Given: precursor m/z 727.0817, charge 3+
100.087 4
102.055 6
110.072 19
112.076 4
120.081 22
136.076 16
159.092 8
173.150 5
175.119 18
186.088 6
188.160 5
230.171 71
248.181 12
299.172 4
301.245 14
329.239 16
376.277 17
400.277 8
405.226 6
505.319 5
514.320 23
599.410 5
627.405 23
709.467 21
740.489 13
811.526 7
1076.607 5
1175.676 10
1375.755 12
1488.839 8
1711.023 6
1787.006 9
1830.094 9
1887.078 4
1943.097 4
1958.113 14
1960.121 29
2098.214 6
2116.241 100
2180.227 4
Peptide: (+229.16)-VANIIAEVAK(+229.16)NEFM(+15.99)R [0.99]
Modifications: a TMT 6/10/11-plex tag on the N-terminus, a TMT 6/10/11-plex tag on K10 and oxidation on M14; Chemical formula: C91[13C]8H165N23[15N]2O27S; Calculated monoisotopic mass: 2178.2237 Da; Explained intensity: 50%; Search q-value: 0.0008; From protein: Rap1 GTPase-GDP dissociation stimulator 1 (RAP1GDS1, P52306); Species: Homo sapiens; Order not fixed by the main ion series: E7-E12, F13-M14
Peaks accounted for:
102.055  Imm-E
120.081  Imm-F
175.119  y1
230.171  whole tag
299.172  internal-ANI
301.245  a1
329.239  b1
400.277  b2
405.226  y3-64
514.320  b3
599.410  a4
627.405  b4
740.489  b5
811.526  b6
1076.607  y7-64
1175.676  y8-64
1375.755  y10-64
1488.839  y11-64
1711.023  b12
1787.006  y14-64

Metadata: The sample under study is from Homo sapiens. Sample details: strain: iPSC line with NKX2-1 GFP and SFTPC tdTomato reporters; material: iPSC-derived alveolar epithelial type 2 cells; genotype: doxycycline-inducible KRAS G12D in AAVS1; extract: whole proteome; tmt mix: doxycycline vs vehicle. The protein sample was treated with trypsin for digestion. Note that the instrument was Q Exactive HF-X. Fragment peaks have been charge-reduced to 1+ wherever their charge could be determined.